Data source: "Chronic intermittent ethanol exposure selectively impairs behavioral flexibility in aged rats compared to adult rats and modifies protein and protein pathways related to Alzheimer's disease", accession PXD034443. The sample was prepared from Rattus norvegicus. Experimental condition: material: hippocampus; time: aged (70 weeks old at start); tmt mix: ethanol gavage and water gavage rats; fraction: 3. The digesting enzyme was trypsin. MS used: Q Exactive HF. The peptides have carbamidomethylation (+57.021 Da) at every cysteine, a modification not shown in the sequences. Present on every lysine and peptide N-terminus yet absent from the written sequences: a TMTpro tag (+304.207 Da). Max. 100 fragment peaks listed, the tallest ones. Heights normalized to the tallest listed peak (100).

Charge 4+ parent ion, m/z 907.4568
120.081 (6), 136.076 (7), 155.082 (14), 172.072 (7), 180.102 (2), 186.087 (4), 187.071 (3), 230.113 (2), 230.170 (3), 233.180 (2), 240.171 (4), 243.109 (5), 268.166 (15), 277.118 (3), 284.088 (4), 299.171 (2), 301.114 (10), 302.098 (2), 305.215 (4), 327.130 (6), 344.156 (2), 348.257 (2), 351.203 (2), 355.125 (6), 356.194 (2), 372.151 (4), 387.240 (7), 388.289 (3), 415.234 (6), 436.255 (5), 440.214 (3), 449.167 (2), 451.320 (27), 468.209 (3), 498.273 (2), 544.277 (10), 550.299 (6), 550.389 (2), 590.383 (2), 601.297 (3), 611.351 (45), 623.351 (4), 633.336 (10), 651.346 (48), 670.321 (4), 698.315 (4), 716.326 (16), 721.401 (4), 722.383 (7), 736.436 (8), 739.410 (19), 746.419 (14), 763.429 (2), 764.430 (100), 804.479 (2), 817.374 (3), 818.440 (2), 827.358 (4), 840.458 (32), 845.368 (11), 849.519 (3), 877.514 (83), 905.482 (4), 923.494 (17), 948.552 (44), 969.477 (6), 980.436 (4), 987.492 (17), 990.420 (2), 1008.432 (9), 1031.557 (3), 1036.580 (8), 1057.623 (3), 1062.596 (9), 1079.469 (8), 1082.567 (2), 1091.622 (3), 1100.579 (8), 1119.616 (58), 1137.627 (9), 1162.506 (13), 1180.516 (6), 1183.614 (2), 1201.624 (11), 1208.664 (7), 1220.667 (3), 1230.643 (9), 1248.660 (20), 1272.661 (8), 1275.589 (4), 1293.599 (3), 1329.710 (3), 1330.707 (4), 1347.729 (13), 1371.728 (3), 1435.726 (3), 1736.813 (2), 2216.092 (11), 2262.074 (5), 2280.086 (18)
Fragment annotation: 451.32 -> y1 +K, 611.35 -> y2 +C, 739.41 -> y3 +Q, 840.46 -> y4 +T, 987.49 -> y5 +M(ox), 1100.58 -> y6 +L, 1201.62 -> y7 +T, 1272.66 -> y8 +A, 1435.73 -> y9 +Y, 1736.81 -> y12 +GDE, 2280.09 -> y17, 436.26 -> b1 +M, 550.30 -> b2 +N, 651.35 -> b3 +T, 764.43 -> b4 +L, 877.51 -> b5 +L, 948.55 -> b6 +A, 1062.60 -> b7 +N, 1119.62 -> b8 +G, 1248.66 -> b9 +E, 1347.73 -> b10 +V, 721.40 -> y3-H2O, 722.38 -> y3-NH3, 923.49 -> y5-CH4SO, 969.48 -> y5-H2O, 1036.58 -> y6-CH4SO, 1082.57 -> y6-H2O, 1137.63 -> y7-CH4SO, 1183.61 -> y7-H2O, 1208.66 -> y8-CH4SO, 1371.73 -> y9-CH4SO, 2216.09 -> y17-CH4SO, 2262.07 -> y17-H2O, 633.34 -> b3-H2O, 746.42 -> b4-H2O, 1230.64 -> b9-H2O, 1329.71 -> b10-H2O, 1330.71 -> b10-NH3, 623.35 -> a3, 736.44 -> a4, 849.52 -> a5, 1091.62 -> a8, 1220.67 -> a9, 155.08 -> internal PG, 172.07 -> internal NG, 186.09 -> internal AN, 187.07 -> internal GE, 230.11 -> internal TQ, 243.11 -> internal ANG, 268.17 -> internal PGL, 277.12 -> internal FE, 284.09 -> internal EGD-H2O, 299.17 -> internal LAN, 301.11 -> internal NGE, 302.10 -> internal EGD, 356.19 -> internal LANG, 372.15 -> internal ANGE, 415.23 -> internal PGLF, 449.17 -> internal FEGD, 544.28 -> internal PGLFE, 601.30 -> internal PGLFEG, 120.08 -> imm. F, 136.08 -> imm. Y, 305.22 -> tag ion
Best match: MNTLLANGEVPGLFEGDEYATLM(ox)TQCK
Chance of being right: 0.99
Mods: oxidation on M23
Mass error: +0.5 ppm
Intensity explained: 84%